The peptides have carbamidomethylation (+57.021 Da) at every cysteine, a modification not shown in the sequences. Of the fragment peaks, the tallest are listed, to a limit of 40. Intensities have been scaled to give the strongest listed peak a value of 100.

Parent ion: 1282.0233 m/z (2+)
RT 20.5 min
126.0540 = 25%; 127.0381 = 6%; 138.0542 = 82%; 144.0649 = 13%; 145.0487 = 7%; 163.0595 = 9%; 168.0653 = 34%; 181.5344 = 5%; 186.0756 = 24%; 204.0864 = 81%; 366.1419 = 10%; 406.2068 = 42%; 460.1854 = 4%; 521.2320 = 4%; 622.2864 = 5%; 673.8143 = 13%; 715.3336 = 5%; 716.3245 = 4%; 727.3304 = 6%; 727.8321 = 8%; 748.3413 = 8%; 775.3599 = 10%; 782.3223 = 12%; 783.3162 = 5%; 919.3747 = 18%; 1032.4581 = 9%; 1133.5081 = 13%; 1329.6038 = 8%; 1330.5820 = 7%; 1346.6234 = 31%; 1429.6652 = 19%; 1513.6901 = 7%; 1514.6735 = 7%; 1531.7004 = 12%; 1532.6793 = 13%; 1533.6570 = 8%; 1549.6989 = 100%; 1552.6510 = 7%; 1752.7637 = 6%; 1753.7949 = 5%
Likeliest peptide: N[Glycan:HexNAc2Hex5]VTLHCTDGSSR, very likely, 90%
Mods: an N-glycan of composition HexNAc2Hex5 on N1; Chemical formula: C98H163N21O56S; Calculated monoisotopic mass: 2562.0273 Da; Precursor error: +1.8 ppm; Share of listed intensity explained: 74%; Bonds covered: 7 of 11; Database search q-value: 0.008; Protein: Mucin-5AC (MUC5AC, P98088); Residues: 5591-5602; Taxon: Homo sapiens; Observed mass: 2562.032 Da; Order not shown by the fragments: N1-V2, G9-R12
What each peak is:
126.0540 = 25% <unknown>; 127.0381 = 6% <unknown>; 138.0542 = 82% <HexNAc fragment oxonium>; 144.0649 = 13% <HexNAc fragment oxonium>; 145.0487 = 7% <unknown>; 163.0595 = 9% <unknown>; 168.0653 = 34% <HexNAc-2H2O oxonium>; 181.5344 = 5% <unknown>; 186.0756 = 24% <HexNAc-H2O oxonium>; 204.0864 = 81% <HexNAc oxonium>; 366.1419 = 10% <HexHexNAc oxonium>; 406.2068 = 42% <y4>; 460.1854 = 4% <y8^2>; 521.2320 = 4% <y5>; 622.2864 = 5% <y6>; 673.8143 = 13% <Y0^2>; 715.3336 = 5% <unknown>; 716.3245 = 4% <unknown>; 727.3304 = 6% <unknown>; 727.8321 = 8% <unknown>; 748.3413 = 8% <unknown>; 775.3599 = 10% <Y1^2>; 782.3223 = 12% <y7>; 783.3162 = 5% <unknown>; 919.3747 = 18% <y8>; 1032.4581 = 9% <y9>; 1133.5081 = 13% <y10>; 1329.6038 = 8% <unknown>; 1330.5820 = 7% <unknown>; 1346.6234 = 31% <Y0>; 1429.6652 = 19% <unknown>; 1513.6901 = 7% <unknown>; 1514.6735 = 7% <unknown>; 1531.7004 = 12% <unknown>; 1532.6793 = 13% <unknown>; 1533.6570 = 8% <unknown>; 1549.6989 = 100% <Y1>; 1552.6510 = 7% <unknown>; 1752.7637 = 6% <Y2>; 1753.7949 = 5% <unknown>

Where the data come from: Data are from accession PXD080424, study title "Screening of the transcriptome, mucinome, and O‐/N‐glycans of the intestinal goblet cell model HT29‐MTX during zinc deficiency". The analysed material came from Homo sapiens. The proteins underwent trypsin digestion. Instrument used: Orbitrap Eclipse. Fragmentation used: HCD.